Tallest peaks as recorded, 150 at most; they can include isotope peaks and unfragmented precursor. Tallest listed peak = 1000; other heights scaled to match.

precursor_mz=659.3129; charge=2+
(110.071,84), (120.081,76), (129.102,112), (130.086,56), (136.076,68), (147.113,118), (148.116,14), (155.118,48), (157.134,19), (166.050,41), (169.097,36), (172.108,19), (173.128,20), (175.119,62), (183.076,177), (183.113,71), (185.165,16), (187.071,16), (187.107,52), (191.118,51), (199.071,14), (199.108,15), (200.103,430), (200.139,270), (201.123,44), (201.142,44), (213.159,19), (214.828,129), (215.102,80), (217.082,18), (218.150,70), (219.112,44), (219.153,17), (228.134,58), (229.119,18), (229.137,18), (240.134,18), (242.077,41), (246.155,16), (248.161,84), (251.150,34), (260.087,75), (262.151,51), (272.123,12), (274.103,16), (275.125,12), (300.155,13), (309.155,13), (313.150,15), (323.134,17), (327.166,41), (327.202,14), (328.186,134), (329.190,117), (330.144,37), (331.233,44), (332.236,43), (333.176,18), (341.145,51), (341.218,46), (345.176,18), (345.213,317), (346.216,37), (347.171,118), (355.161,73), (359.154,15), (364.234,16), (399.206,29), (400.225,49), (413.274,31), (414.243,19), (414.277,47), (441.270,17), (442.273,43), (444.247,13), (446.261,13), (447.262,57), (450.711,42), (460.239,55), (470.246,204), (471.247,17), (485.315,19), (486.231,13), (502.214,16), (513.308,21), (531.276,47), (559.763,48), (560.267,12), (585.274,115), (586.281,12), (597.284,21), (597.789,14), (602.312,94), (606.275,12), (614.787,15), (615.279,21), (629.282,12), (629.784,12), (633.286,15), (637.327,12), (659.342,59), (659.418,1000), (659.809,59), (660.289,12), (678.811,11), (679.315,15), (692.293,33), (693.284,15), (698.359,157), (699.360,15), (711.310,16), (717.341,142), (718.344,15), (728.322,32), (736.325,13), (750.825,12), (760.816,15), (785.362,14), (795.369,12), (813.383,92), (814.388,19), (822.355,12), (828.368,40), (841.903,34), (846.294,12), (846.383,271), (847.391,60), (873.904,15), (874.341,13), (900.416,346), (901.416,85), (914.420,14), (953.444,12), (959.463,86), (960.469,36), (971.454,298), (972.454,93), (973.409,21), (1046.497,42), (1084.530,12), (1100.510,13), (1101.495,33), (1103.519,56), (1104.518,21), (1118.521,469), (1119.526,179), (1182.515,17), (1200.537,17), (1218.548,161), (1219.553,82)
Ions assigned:
175.119: y1
262.151: y2
399.206: y3
470.246: y4
585.274: y5
698.359: y6
813.383: y7
900.416: y8
450.711: y8++
971.454: y9
486.231: y9++
1118.521: y10
559.763: y10++
200.103: b2
347.171: b3
795.369: y7-H2O
953.444: y9-H2O
1100.510: y10-H2O
1101.495: y10-NH3
614.787: y11-H2O++
615.279: y11-NH3++
183.076: b2-NH3
330.144: b3-NH3
172.108: a2
187.071: int DA
191.118: int FA-CO
201.123: int DL-CO
219.112: int FA
229.119: int DL
274.103: int ASD
300.155: int LDA
110.071: imm H
120.081: imm F
471.247: y4 13C
560.267: y10++ 13C
586.281: y5 13C
699.360: y6 13C
814.388: y7 13C
901.416: y8 13C
972.454: y9 13C
1119.526: y10 13C
Likeliest peptide: AQFASDLDAHSR
Match probability: 0.99
Modifications: none
Formula: C55H84N18O20
Precursor mass error: +0.2 ppm
Cleavages seen: 10 of 11
Precursor neutral mass: 1316.611 Da

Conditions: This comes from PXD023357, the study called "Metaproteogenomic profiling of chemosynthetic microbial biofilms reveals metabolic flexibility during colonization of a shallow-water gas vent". Recorded for this sample: organism: microbial mat metagenome (Epsilon- and Gammaproteobacteria); material: filamentous microbial biofilm; setting: shallow-water marine gas vent, about 3 m depth; extract: total protein, Laemmli buffer and urea, in-gel trypsin digest; method: label-free nanoLC-MS/MS, C18, Q Exactive HF, data-dependent acquisition. Digest: trypsin.